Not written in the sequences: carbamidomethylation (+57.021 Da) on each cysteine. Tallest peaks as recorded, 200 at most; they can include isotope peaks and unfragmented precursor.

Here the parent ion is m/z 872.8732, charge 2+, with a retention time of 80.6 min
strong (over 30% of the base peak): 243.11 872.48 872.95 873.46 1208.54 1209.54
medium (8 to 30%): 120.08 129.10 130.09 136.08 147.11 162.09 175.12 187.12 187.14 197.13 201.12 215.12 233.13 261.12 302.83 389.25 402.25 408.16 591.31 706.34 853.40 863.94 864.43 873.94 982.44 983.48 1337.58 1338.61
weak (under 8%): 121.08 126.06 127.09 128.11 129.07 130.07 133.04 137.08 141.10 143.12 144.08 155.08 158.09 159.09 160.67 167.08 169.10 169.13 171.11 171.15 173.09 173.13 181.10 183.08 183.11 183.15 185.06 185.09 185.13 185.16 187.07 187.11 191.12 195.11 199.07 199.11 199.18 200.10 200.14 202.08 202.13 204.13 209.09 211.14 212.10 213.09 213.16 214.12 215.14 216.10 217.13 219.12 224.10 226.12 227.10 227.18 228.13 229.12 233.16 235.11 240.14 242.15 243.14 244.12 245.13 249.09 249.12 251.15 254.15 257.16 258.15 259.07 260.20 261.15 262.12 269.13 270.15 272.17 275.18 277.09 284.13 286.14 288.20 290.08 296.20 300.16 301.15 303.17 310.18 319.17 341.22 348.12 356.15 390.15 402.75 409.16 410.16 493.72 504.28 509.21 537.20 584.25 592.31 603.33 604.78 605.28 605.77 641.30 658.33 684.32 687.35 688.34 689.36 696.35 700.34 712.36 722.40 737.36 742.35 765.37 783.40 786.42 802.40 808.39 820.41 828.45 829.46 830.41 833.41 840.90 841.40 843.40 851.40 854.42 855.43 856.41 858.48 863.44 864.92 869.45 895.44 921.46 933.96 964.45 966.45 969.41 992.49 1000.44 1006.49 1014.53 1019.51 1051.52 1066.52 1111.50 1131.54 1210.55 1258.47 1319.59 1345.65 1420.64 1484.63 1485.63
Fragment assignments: y1+ 175.12 | y2+ 288.20 | y3+ 389.25 | y4+ 504.28 | y5+ 591.31 | y6+ 706.34 | y7+ 853.40 | y8+ 982.44 | y9+ 1111.50 | y10+ 1208.54 | y10++ 604.78 | y11+ 1337.58 | y12+ 1484.63 | b2+ 261.12 | b3+ 408.16 | b4+ 537.20 | y1-NH3+ 158.09 | y6-H2O+ 688.34 | y8-H2O+ 964.45 | y11-H2O+ 1319.59 | b2-H2O+ 243.11 | b3-H2O+ 390.15 | a1+ 162.09 | a2+ 233.13 | a4+ 509.21 | int(TL-CO) 187.14 | int(TL-H2O) 197.13 | int(EP-CO) 199.11 | int(EP-H2O) 209.09 | int(TL) 215.14 | int(EP) 227.10 | int(M(ox)E-CO) 249.09 | int(M(ox)E-H2O) 259.07 | int(M(ox)E) 277.09 | int(AM(ox)E) 348.12 | int(EPE) 356.15 | F immonium 120.08 | F immonium 13C 121.08 | b2-H2O+ 13C 244.12 | b2+ 13C 262.12 | b3+ 13C 409.16 | y5+ 13C 592.31 | y10++ 13C 605.28 | y10+ 13C 1209.54 | y10+ 13C2 1210.55 | y12+ 13C 1485.63
Best candidate: (ac)-FAM(ox)EPEEFDSDTLR - 0.85; another sequence or form - 0.15
Formula: C75H109N17O29S | Precursor mass error: +1.2 ppm | Bond coverage: 12 of 13 | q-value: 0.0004 | Source protein: Protein disulfide-isomerase A4 (Pdia4, P08003) | Protein positions: 479-492 | Species: Mus musculus | Precursor neutral mass: 1743.732 Da

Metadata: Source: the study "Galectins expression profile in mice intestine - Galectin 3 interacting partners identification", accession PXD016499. Sample from Mus musculus. Recorded for this sample: strain: C57BL/6; material: jejunum enterocytes. Cleaved with trypsin. Fragment ions were generated by HCD.